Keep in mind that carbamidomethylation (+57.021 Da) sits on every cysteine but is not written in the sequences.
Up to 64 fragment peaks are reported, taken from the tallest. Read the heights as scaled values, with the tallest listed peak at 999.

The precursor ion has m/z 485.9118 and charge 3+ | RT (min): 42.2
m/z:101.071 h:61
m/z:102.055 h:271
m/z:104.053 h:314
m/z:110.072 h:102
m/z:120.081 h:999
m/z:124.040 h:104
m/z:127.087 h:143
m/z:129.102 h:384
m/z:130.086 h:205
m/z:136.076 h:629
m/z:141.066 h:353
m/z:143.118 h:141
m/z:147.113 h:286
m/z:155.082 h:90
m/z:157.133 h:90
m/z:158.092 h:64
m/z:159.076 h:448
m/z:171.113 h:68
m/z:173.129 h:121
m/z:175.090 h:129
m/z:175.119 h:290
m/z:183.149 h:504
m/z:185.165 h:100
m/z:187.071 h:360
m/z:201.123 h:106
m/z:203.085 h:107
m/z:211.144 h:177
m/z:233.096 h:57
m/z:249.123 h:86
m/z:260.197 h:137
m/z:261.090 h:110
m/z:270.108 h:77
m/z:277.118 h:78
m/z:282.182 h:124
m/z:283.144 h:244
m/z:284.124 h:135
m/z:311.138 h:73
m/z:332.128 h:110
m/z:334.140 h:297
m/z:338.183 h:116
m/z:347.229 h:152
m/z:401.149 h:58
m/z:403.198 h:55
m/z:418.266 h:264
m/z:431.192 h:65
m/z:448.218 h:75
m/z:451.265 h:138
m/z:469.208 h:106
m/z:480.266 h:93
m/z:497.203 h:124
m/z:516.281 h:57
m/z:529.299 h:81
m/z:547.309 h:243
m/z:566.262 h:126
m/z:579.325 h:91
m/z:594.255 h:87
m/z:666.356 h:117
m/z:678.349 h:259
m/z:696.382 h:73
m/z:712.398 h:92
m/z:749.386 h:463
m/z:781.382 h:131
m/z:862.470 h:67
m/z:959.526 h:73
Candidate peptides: {"GEFYPIAMEASLK": 0.99}
Mods: none
Calculated monoisotopic mass: 1454.7116 Da
Precursor mass error: +1.4 ppm
Explained intensity: 74%
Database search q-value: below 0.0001
Source protein: Glutamine--fructose-6-phosphate aminotransferase [isomerizing] (glmS, B6EN88)
Species: Aliivibrio salmonicida
Precursor neutral mass: 1454.714 Da
Explained peaks: 120.081 imm(F); 136.076 imm(Y); 183.149 internal PI-CO; 749.386 y7; 159.076 a2; 129.102 y1-H2O; 187.071 b2; 104.053 imm(M); 334.140 b3; 147.113 y1; 102.055 imm(E); 418.266 y4; 678.349 y6; 283.144 internal FY-CO; 547.309 y5; 130.086 y1-NH3; 211.144 internal PI; 347.229 y3; 260.197 y2; 175.090 internal AM-CO; 566.262 a5; 497.203 b4; 282.182 internal PIA; 332.128 internal AME; 261.090 internal ME; 203.085 internal AM; 201.123 y4-NH3++; 469.208 a4; 480.266 y9++; 594.255 b5; 249.123 internal EF-CO; 529.299 y5-H2O; 277.118 internal EF; 959.526 y9; 311.138 internal FY; 862.470 y8; 233.096 internal ME-CO

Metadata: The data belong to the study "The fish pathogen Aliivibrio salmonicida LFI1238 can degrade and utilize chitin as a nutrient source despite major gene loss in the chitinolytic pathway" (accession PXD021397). Organism: Aliivibrio salmonicida LFI1238. Conditions of this sample: strain: LFI1238; medium: minimal medium with 1% beta-chitin as sole carbon source; time: mid-exponential phase. Proteins were cut into peptides with trypsin. The measurements used Q Exactive as the mass spectrometer and HCD for fragmentation.